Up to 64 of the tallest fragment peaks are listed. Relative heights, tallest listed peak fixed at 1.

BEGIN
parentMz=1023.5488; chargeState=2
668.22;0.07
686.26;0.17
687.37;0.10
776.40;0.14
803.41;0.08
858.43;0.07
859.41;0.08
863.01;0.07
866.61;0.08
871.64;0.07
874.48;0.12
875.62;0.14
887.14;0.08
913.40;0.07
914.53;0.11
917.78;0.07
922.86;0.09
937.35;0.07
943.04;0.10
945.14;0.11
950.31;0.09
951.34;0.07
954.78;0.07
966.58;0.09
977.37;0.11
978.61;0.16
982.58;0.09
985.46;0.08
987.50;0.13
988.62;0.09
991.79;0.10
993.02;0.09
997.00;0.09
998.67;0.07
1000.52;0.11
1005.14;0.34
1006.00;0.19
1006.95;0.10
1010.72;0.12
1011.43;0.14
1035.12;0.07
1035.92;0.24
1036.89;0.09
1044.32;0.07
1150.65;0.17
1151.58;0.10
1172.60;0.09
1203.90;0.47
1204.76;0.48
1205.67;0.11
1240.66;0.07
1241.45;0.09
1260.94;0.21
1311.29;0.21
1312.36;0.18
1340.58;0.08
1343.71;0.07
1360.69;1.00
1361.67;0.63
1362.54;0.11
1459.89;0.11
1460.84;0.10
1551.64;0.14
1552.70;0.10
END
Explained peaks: y7 (803.41), y8 +A (874.48), y9 +L (987.50), y10 +Y (1150.65), y12 +PI (1360.69), y13 +V (1459.89), y15(2+) +EQ (859.41), b6 (686.26), b10 (1172.60), y12-NH3 (1343.71), b6-H2O (668.22), b12-NH3 (1340.58), b6 iso1 (687.37), y9 iso1 (988.62), y10 iso1 (1151.58), y12 iso1 (1361.67), y13 iso1 (1460.84)
Best hit: EVTEQVPIYLANSLNSLR (good)
Elemental formula: C90H148N24O30 | Theoretical neutral mass: 2045.0793 Da | Precursor error: +1.8 ppm | Share of listed intensity explained: 35% | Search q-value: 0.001 | Source protein: threonine synthase (KP509_12G064000, A0A8T2TPH7) | Residues: 360-377 | Observed mass: 2045.083 Da | Stretches of unproven order: E1-T3, E4-Q5, P7-I8, N12-R18

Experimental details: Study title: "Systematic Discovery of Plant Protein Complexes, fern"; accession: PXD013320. Sample from Ceratopteris richardii. The proteins were cleaved with trypsin. Spectrometer: Orbitrap Fusion. Expect fragment mass errors of up to 0.5 m/z.